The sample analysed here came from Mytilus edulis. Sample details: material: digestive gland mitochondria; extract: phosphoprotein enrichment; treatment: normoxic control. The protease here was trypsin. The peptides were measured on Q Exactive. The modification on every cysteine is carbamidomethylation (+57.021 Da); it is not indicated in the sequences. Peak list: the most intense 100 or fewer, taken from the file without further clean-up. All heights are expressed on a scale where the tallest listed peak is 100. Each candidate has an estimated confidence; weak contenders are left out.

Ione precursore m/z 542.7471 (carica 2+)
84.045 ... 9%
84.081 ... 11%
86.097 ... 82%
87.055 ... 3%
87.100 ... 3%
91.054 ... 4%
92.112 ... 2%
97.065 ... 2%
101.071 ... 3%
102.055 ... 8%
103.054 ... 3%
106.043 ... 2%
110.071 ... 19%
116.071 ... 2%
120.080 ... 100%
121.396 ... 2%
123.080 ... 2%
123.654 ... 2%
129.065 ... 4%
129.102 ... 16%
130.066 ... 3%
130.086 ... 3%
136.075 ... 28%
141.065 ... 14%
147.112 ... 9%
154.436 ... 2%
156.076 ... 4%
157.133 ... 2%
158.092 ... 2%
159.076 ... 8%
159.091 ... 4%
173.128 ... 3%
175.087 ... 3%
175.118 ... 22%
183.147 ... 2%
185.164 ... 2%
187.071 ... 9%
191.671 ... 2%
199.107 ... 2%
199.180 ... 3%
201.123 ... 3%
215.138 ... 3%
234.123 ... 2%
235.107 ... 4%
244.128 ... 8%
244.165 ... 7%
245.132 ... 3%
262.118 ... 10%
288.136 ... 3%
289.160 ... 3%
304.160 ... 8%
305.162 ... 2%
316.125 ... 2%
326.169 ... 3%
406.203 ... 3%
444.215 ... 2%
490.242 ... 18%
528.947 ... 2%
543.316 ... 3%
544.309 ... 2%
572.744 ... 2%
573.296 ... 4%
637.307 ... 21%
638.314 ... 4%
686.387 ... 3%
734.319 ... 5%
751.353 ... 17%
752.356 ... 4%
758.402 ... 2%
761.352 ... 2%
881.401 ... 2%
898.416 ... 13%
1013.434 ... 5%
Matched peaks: 175.118 (y1); 304.160 (y2); 490.242 (y3); 637.307 (y4); 751.353 (y5); 898.416 (y6); 187.071 (b2); 158.092 (y1-NH3); 734.319 (y5-NH3); 316.125 (b3-H2O); 159.076 (a2); 234.123 (FN-CO internal); 262.118 (FN internal); 84.045 (immonium E-H2O); 87.055 (immonium N); 102.055 (immonium E); 120.080 (immonium F); 159.091 (immonium W); 305.162 (y2 M+1); 638.314 (y4 M+1); 752.356 (y5 M+1)
Possible sequences: {"ADFNFWER": "almost certain"}
Modifications: none; Theoretical neutral mass: 1083.4774 Da; Matched intensity: 46%; Bond coverage: 6 of 7; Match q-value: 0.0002; Measured neutral mass: 1083.480 Da